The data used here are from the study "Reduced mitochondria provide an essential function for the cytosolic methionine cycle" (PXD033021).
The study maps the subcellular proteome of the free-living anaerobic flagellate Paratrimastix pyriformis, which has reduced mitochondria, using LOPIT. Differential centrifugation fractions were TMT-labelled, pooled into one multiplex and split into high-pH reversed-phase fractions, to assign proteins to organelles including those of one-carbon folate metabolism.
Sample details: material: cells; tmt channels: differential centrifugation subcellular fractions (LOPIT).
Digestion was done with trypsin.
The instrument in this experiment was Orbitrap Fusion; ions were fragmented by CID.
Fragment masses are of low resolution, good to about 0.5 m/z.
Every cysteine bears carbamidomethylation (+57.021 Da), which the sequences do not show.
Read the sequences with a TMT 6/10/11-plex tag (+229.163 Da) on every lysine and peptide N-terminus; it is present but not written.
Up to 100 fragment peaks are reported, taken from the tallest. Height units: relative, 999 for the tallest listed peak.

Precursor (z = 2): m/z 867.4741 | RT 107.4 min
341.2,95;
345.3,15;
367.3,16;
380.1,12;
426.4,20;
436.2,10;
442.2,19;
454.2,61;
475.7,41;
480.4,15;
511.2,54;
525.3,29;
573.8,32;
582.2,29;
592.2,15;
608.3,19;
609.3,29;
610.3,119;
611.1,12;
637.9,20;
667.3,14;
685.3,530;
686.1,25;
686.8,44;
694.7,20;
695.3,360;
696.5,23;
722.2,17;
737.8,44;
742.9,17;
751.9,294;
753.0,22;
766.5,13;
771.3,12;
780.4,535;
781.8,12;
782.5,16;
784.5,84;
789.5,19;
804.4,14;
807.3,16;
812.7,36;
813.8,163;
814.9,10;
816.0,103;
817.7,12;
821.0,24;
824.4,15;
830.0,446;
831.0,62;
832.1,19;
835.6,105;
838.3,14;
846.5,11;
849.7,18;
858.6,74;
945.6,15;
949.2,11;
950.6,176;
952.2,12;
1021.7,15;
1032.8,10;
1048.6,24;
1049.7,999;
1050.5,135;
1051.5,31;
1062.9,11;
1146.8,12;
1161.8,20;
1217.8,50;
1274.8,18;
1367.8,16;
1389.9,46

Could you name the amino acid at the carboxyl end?
Glycine, symbol G.

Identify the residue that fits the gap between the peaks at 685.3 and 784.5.
The difference is 99.2, which corresponds to valine (V), residue mass 99.1.

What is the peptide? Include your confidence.
#1 HIGANIDVPAGDIGVG (prob. 0.99)

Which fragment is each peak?
685.3 y8 | 695.3 b12 2+ | 751.9 b13 2+ | 780.4 b14 2+ | 784.5 y9 | 830.0 b15 2+ | 835.6 b6 | 858.6 precursor-H2O 2+ | 950.6 b7 | 1049.7 b8 | 1050.5 b8 iso1 | 1217.8 b10 | 1389.9 b12

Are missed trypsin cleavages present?
None.

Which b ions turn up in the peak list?
b6, b7, b8, b10, b12, b13, b14 and b15.

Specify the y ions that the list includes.
y8 and y9.